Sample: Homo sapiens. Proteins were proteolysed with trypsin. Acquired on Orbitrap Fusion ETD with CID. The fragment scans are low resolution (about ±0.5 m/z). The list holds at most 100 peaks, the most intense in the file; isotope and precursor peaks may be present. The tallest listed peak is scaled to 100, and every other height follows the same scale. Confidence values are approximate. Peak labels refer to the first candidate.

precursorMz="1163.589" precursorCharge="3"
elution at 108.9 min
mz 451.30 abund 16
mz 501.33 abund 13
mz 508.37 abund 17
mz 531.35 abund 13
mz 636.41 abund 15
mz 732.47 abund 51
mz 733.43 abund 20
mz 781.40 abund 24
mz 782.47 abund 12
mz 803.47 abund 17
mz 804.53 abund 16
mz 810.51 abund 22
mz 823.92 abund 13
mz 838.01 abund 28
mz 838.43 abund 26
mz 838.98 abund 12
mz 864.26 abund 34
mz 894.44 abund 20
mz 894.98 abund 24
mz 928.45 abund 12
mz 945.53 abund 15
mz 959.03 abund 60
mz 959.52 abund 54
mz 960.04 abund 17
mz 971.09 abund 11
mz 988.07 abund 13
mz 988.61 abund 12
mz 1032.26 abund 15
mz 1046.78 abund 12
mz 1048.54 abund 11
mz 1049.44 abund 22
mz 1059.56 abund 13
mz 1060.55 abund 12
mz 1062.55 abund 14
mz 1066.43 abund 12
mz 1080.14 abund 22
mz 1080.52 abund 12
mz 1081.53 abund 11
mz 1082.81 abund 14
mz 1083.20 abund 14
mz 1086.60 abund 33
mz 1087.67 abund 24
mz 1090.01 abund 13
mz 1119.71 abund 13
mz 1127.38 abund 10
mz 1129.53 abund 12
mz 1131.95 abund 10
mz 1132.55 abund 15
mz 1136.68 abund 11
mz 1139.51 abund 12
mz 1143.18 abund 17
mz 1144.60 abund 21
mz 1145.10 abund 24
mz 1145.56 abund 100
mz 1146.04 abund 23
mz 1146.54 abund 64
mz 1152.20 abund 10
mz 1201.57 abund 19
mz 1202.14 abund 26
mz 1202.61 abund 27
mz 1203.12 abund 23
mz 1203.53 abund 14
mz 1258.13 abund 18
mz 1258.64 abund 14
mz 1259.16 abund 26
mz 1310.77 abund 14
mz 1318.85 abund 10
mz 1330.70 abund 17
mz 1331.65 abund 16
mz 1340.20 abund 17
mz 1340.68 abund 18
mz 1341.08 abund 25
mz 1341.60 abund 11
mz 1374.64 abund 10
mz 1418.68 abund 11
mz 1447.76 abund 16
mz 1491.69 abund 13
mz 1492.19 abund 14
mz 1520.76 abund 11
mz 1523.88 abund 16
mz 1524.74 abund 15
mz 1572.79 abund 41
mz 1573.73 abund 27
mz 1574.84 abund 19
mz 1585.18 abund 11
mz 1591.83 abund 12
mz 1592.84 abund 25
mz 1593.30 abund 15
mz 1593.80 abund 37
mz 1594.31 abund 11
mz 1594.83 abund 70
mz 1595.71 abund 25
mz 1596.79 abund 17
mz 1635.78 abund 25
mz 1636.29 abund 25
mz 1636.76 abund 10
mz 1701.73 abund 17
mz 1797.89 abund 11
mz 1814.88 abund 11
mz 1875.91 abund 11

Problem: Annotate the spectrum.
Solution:
* 451.30 = y1
* 508.37 = y2
* 636.41 = y4
* 781.40 = b10 2+ or y19 3+
* 810.51 = y6
* 838.01 = b11 2+
* 959.03 = b13 2+
* 1046.78 = b6
* 1080.14 = b16 2+
* 1086.60 = y8
* 1087.67 = y8 13C
* 1090.01 = y18 2+
* 1144.60 = b17 2+
* 1201.57 = y9
* 1202.14 = b18 2+
* 1310.77 = b8
* 1330.70 = y10
* 1331.65 = y10 13C
* 1340.20 = b20 2+
* 1447.76 = b9
* 1572.79 = y13
* 1573.73 = y13 13C
* 1701.73 = y14
* 1814.88 = y15

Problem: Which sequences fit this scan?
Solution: LEK[iTRAQ8plex]EIETYHNLLEGGQEDFESSGAGK[iTRAQ8plex]
Conf.: 99%

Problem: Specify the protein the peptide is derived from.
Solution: Keratin, type I cytoskeletal 9 (KRT9, P35527), residues 447 to 472.

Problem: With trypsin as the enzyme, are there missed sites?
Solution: The sequence shows 1: after K3.

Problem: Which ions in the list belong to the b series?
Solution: b6, b8, b9, b11, b13, b16, b17, b18 and b20.

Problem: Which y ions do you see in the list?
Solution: y1, y2, y4, y6, y8, y9, y10, y13, y14, y15 and y18.